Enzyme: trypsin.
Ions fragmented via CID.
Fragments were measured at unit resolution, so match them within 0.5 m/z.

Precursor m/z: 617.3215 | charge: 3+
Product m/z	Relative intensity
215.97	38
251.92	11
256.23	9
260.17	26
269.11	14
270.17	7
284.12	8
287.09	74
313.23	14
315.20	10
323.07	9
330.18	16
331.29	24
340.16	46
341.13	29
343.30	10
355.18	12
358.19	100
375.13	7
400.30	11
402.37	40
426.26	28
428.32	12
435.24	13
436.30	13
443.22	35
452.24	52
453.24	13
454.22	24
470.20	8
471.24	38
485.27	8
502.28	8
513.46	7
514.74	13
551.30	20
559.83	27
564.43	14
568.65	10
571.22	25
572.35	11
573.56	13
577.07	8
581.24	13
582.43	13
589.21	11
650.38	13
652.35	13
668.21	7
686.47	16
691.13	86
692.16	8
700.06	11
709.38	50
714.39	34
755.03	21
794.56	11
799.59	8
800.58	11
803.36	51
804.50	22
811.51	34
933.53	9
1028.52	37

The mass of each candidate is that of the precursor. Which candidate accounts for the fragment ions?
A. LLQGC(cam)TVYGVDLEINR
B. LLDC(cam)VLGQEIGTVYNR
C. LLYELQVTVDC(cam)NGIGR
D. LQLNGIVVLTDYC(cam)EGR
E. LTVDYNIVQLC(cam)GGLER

The answer is B. Per candidate, the matched b and y ions number 5 for A, 10 for B, 1 for C, 5 for D and 4 for E.

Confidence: 99%
Annotated peaks: 355.18 [y6^2], 435.24 [y3-NH3], 452.24 [y3], 453.24 [y3 13C], 485.27 [b4-NH3], 502.28 [b4], 514.74 [b9^2], 551.30 [y4], 568.65 [y10^2], 571.22 [b10^2], 650.38 [b12^2], 652.35 [y5], 691.13 [b13-H2O^2], 700.06 [b13^2], 709.38 [y6], 714.39 [b6], 755.03 [y13^2], 933.53 [y8-H2O], 1028.52 [b9]